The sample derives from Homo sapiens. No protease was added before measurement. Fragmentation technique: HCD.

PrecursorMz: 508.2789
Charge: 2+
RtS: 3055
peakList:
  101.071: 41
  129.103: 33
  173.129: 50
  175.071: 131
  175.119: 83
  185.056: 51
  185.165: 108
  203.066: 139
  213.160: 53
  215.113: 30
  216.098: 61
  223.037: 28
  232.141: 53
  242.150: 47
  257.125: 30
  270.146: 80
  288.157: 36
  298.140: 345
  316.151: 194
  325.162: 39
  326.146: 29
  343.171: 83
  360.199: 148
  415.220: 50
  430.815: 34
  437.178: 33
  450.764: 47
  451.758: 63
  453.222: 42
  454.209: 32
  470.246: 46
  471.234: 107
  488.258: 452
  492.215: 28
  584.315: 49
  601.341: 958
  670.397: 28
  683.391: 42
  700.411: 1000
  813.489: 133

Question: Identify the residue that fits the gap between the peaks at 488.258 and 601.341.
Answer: Gap 113.083: leucine or isoleucine (L/I), residue mass 113.084.

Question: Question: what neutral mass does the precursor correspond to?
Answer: Evaluating 2 × (m/z − 1.00728) gives 1014.543 Da.

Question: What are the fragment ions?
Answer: 700.411 (y6), 601.341 (y5), 488.258 (y4), 298.140 (b3-H2O), 316.151 (b3), 360.199 (y3), 203.066 (b2), 813.489 (y7), 175.071 (a2), 185.165 (int IV-CO), 471.234 (y4-NH3), 343.171 (y3-NH3), 175.119 (y1), 232.141 (y2), 213.160 (int IV), 185.056 (b2-H2O), 415.220 (b4), 584.315 (y5-NH3), 242.150 (int IQ), 450.764 (y8 2+), 470.246 (y4-H2O), 101.071 (imm Q), 288.157 (a3), 215.113 (y2-NH3), 257.125 (int QQ)

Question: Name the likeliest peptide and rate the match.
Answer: DSIVIQQGR (confidence 0.99)

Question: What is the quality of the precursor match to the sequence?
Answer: Taking 508.2802 as the calculated m/z, the error equals -2.5 ppm.